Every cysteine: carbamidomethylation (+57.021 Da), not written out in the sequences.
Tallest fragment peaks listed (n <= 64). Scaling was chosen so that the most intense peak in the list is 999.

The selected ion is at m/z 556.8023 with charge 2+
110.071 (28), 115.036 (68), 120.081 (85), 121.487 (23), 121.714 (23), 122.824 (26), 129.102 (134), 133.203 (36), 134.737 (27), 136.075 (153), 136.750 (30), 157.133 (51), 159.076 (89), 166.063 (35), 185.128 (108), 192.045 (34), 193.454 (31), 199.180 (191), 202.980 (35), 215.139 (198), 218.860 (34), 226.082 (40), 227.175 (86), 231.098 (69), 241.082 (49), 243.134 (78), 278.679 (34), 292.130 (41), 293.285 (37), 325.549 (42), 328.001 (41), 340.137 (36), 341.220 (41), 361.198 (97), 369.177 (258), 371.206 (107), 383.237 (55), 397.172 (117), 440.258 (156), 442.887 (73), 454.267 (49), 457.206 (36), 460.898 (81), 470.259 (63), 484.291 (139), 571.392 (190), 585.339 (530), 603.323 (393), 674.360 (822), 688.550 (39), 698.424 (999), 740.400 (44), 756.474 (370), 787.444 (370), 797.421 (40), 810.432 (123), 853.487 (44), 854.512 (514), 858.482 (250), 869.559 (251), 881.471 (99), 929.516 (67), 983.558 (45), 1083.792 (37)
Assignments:
y1 +R[Label:13C(6)15N(4)]: 185.128
y2 +W: 371.206
y3 +L: 484.291
y4 +T: 585.339
y5 +L: 698.424
y7 +GV: 854.512
y8 +E: 983.558
b2-H2O: 241.082
b4-H2O: 397.172
a2: 231.098
Peptide candidates:
#1 EEGVLTLWR[Label:13C(6)15N(4)], 0.99
Chemical formula: C44[13C]6H79N9[15N]4O15 | Monoisotopic mass: 1111.5901 Da | Error: -0.1 ppm | Intensity explained: 32% | Precursor neutral mass: 1111.590 Da | Order taken from the database: G3-V4

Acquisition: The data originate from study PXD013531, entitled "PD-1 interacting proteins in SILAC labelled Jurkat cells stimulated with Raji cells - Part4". Sample source (organism): Homo sapiens. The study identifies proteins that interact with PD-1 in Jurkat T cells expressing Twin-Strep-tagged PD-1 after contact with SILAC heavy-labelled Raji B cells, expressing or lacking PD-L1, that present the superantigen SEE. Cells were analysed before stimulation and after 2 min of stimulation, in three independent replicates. Experimental condition: strain: Jurkat T cells with heavy-labelled Raji B cells; material: PD-1-OST affinity-purified complexes from cell lysate; extract: Strep-Tactin affinity purification. Digestion protease: trypsin. The instrument in this experiment was Orbitrap Fusion Lumos. Processing: isotope clusters collapsed and converted to charge 1; other peaks left as measured.